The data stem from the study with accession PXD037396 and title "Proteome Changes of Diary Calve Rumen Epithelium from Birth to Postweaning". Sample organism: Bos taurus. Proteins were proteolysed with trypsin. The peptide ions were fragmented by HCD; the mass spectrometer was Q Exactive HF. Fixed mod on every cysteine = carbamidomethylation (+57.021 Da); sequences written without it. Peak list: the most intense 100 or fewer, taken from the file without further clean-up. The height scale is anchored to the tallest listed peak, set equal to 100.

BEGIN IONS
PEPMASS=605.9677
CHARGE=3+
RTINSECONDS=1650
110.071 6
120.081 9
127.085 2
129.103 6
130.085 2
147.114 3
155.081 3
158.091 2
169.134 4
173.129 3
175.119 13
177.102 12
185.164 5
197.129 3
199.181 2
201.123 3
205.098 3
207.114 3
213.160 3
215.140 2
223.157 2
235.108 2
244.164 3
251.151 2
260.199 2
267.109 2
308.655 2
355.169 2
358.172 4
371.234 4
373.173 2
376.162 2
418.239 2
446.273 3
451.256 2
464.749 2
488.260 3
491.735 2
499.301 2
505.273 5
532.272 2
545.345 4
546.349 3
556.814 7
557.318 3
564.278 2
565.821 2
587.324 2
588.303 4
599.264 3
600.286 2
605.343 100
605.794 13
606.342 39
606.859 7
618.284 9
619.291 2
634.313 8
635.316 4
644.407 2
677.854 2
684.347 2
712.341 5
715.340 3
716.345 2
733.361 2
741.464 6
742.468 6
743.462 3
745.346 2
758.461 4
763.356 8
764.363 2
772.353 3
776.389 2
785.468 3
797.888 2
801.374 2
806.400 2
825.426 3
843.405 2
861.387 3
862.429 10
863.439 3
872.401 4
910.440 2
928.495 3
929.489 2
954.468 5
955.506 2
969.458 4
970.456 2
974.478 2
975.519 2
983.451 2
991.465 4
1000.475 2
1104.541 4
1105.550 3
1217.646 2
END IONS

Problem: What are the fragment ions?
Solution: [(110.07, "Imm-H"), (120.08, "Imm-F"), (158.09, "y1-NH3"), (175.12, "y1"), (177.10, "a2"), (205.10, "b2"), (308.66, "y5-H2O++"), (373.17, "y6-H2O++"), (418.24, "y3"), (505.27, "y4"), (599.26, "b5"), (600.29, "p-NH3+++"), (634.31, "y5"), (635.32, "y5 isotope"), (677.85, "y11++"), (684.35, "a6"), (712.34, "b6"), (733.36, "y12-H2O++"), (745.35, "y6-H2O"), (763.36, "y6"), (764.36, "y6 isotope"), (797.89, "y13-NH3++"), (806.40, "y13++"), (825.43, "b7"), (862.43, "y7"), (863.44, "y7 isotope"), (954.47, "b8"), (991.47, "y8"), (1104.54, "y9"), (1105.55, "y9 isotope"), (1217.65, "y10")]

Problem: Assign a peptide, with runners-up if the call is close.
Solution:
* GFQEHIIEVEESKDR	99%

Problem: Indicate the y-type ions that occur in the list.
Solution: y1, y3, y4, y5, y6, y7, y8, y9, y10, y11 and y13.

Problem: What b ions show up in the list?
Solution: b2, b5, b6, b7 and b8.